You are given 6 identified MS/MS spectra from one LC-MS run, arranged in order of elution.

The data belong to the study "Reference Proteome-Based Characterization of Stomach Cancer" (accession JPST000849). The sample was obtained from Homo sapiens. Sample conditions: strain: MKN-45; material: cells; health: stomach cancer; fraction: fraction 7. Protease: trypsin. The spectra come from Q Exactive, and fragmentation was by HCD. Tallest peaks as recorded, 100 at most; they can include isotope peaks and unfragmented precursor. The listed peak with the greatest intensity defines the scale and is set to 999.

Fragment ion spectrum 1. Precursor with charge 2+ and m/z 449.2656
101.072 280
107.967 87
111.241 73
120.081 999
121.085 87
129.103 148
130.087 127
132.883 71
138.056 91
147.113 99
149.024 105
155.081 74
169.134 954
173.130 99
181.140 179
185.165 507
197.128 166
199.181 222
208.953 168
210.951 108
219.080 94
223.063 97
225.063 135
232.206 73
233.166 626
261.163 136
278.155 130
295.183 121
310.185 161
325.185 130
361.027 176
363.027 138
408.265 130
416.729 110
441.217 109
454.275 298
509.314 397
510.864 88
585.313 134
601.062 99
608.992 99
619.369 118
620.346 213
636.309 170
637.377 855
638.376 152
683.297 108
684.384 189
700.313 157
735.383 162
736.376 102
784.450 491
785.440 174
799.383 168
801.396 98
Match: IFQTLNR[Label:13C(6)]
Match probability: 99%
PTMs: a heavy SILAC label on R7
Bond coverage: 6 of 6
Protein match: Ubiquitin-associated domain-containing protein 1 (UBAC1, Q9BSL1)
Precursor neutral mass: 896.517 Da
Peak identities: 120.081 immonium F | 637.377 y5 | 233.166 a2 | 784.450 y6 | 509.314 y4 | 101.072 immonium Q | 620.346 y5-NH3 | 181.140 y1 | 310.185 y5-H2O 2+ | 638.376 y5 M+1 | 261.163 b2 | 278.155 y2-NH3 | 408.265 y3 | 295.183 y2 | 619.369 y5-H2O | 121.085 immonium F M+1

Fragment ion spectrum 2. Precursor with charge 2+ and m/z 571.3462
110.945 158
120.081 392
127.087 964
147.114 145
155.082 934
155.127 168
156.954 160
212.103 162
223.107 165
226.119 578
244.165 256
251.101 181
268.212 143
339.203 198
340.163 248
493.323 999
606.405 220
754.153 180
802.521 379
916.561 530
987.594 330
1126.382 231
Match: GPAGGPVLPQLK[Label:13C(6)15N(2)]
Match probability: 99%
PTMs: a heavy SILAC label on K12
Bond coverage: 7 of 11
Protein match: Ras and Rab interactor 1 (RIN1, Q13671)
Precursor neutral mass: 1140.678 Da
Peak identities: 493.323 y4 | 127.087 a2 | 155.082 b2 | 226.119 b3 | 916.561 y9 | 802.521 y7 | 987.594 y10 | 340.163 b5 | 606.405 y5 | 339.203 int. LPQ | 155.127 y1 | 212.103 int. GGP | 268.212 y2

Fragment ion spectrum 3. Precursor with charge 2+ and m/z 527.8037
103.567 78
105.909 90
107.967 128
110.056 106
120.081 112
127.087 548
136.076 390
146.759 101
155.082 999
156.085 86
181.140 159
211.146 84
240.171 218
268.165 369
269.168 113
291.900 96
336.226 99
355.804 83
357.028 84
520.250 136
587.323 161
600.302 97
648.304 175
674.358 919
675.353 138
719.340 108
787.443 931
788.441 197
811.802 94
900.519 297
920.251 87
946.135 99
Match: GPILSFASTR[Label:13C(6)]
Match probability: 99%
PTMs: a heavy SILAC label on R10
Bond coverage: 5 of 9
Protein match: Replication factor C subunit 5 (RFC5, P40937)
Precursor neutral mass: 1053.593 Da
Peak identities: 155.082 b2 | 787.443 y7 | 674.358 y6 | 127.087 a2 | 268.165 b3 | 900.519 y8 | 240.171 a3 | 788.441 y7 M+1 | 587.323 y5 | 181.140 y1 | 269.168 b3 M+1 | 120.081 immonium F | 156.085 b2 M+1 | 211.146 int. PI

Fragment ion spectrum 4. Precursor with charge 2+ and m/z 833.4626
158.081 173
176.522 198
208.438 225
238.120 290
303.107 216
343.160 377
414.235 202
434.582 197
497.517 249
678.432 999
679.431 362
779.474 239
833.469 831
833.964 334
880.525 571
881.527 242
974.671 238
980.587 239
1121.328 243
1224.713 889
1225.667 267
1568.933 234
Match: PTGSVGSTVTTPPPLVR
Match probability: 90%
PTMs: none
Bond coverage: 5 of 16
Protein match: Transcriptional repressor p66-alpha (GATAD2A, Q86YP4)
Precursor neutral mass: 1664.911 Da
Peak identities: 678.432 y6 | 1224.713 y12 | 880.525 y8 | 343.160 b4 | 679.431 y6 M+1 | 238.120 b3-H2O | 881.527 y8 M+1 | 779.474 y7

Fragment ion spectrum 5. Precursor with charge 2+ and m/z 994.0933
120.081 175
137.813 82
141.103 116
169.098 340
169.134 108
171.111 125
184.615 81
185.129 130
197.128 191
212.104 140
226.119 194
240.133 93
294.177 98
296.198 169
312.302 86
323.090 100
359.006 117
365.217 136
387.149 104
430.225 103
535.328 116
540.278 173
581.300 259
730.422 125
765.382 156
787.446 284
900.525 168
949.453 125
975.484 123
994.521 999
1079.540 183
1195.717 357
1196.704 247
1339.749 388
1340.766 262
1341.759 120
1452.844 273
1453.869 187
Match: APAPVVLGSPVVLGPPVGQAR[Label:13C(6)]
Match probability: 90%
PTMs: a heavy SILAC label on R21
Bond coverage: 8 of 20
Protein match: Zinc finger protein 574 (ZNF574, Q6ZN55)
Precursor neutral mass: 1986.172 Da
Peak identities: 1339.749 y14 | 1195.717 y12 | 169.098 b2 | 787.446 y8 | 1452.844 y15 | 296.198 int. PVV | 900.525 y9 | 365.217 int. PAPV | 730.422 y7 | 141.103 a2 | 535.328 b6 | 294.177 int. PPV | 240.133 b3

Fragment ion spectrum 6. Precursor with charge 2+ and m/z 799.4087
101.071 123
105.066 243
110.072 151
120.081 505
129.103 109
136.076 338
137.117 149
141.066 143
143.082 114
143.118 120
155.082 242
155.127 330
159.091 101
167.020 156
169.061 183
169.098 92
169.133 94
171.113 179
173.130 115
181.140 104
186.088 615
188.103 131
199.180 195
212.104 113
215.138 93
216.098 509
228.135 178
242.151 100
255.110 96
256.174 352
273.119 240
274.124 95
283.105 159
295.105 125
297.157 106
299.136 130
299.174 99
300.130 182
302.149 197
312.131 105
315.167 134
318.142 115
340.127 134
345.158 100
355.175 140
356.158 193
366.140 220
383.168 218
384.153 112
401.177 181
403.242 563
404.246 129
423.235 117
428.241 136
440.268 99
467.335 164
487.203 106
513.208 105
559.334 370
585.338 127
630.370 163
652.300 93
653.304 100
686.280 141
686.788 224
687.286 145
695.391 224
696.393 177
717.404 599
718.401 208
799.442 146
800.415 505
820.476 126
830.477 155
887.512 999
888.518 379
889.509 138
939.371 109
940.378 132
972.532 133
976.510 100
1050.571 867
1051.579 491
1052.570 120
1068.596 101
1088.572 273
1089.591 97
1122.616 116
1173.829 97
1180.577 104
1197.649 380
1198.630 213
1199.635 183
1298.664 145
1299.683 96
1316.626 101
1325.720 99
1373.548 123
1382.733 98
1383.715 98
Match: ANNTFYGLSAGVFTK[Label:13C(6)15N(2)]
Match probability: 99%
PTMs: a heavy SILAC label on K15
Bond coverage: 12 of 14
Protein match: Aldehyde dehydrogenase 1A1 (ALDH1A1, P00352)
Precursor neutral mass: 1596.803 Da
Peak identities: 887.512 y9 | 1050.571 y10 | 186.088 b2 | 717.404 y7 | 403.242 y3 | 216.098 int. NT | 120.081 immonium F | 1051.579 y10 M+1 | 1197.649 y11 | 888.518 y9 M+1 | 559.334 y5 | 256.174 y2 | 136.076 immonium Y | 155.127 y1 | 383.168 b4-H2O | 718.401 y7 M+1 | 169.061 b2-NH3 | 300.130 b3 | 401.177 b4 | 171.113 int. GL | 228.135 int. AGV | 630.370 y6 | 283.105 b3-NH3 | 830.477 y8 | 137.117 y1-H2O | 315.167 int. SAGV | 188.103 int. NT-CO | 404.246 y3 M+1 | 143.118 int. GL-CO | 384.153 b4-NH3